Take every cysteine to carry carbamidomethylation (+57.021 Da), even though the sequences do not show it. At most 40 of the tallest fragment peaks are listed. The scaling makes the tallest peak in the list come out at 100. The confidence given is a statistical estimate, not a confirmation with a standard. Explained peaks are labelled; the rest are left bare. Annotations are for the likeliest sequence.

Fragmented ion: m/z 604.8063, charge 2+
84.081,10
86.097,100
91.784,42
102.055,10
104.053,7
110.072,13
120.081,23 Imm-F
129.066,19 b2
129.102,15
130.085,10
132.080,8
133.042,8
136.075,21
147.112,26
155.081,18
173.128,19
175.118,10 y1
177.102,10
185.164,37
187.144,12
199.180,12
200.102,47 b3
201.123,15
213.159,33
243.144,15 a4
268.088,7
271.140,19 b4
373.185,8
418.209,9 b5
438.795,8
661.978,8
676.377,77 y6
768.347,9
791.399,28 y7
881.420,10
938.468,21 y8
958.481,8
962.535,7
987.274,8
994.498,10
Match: AGAAFDPVSFAR
Match probability: 99%
PTMs: none | Calculated mass: 1207.5986 Da | Precursor error: -0.4 ppm | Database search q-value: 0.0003 | Source protein: Synaptogyrin-3 (Syngr3, Q8R191) | Location: 11-22 | Order not shown by the fragments: A1-G2, P7-A11

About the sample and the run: Sample from Mus musculus. Frozen retinas ground in liquid nitrogen, lysed in SDC buffer, reduced with TCEP, alkylated with chloroacetamide, digested with Lys-C and trypsin, desalted on C18; label-free DDA LC-MS/MS on Q Exactive, MaxQuant/MaxLFQ quantification. The sample: material: retina; genotype: wild type; health: healthy; time: postnatal day 38; setting: dark rearing to postnatal day 28, then cyclic light rearing for 9 days; sex: male. Cleavage enzyme: trypsin. The instrument was Q Exactive, and the fragmentation method was HCD.